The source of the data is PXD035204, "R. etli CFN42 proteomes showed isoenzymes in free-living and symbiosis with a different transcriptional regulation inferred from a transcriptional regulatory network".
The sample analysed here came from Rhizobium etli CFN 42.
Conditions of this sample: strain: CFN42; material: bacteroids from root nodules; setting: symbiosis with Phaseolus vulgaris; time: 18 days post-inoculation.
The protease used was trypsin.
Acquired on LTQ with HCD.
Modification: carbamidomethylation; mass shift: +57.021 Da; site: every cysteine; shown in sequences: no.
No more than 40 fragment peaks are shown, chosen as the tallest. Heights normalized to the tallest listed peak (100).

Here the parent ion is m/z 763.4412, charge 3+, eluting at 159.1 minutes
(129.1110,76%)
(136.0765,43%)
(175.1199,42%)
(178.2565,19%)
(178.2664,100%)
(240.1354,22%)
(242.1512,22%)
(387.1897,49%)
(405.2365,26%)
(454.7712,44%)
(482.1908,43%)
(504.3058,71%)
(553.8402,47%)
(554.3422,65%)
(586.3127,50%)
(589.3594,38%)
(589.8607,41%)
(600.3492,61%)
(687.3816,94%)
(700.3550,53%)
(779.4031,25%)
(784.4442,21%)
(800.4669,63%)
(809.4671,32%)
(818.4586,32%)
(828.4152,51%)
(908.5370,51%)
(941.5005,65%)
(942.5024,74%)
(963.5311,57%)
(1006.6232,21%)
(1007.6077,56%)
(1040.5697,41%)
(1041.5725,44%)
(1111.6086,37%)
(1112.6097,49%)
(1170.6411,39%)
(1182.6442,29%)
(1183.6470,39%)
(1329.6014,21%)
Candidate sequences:
- AASRPVNIVVVAAVIQNPWAGR (confident, 99%)
Modifications: none | Molecular formula: C103H170N32O27 | Theoretical neutral mass: 2287.2913 Da | Explained intensity: 54% | Cleavages seen: 11 of 21 | Observed mass: 2287.302 Da | Residues whose order the peaks leave open: A1-I8, P18-G21
Interpreted peaks:
175.1199 → y1
586.3127 → y5
700.3550 → y6
828.4152 → y7
941.5005 → y8
1040.5697 → y9
1111.6086 → y10
1182.6442 → y11
809.4671 → b8
405.2365 → b8^2
908.5370 → b9
454.7712 → b9^2
1007.6077 → b10
504.3058 → b10^2
553.8402 → b11^2
589.3594 → b12^2
242.1512 → int VAA
589.8607 → b12^2+i
942.5024 → y8+i
1041.5725 → y9+i
1112.6097 → y10+i
1183.6470 → y11+i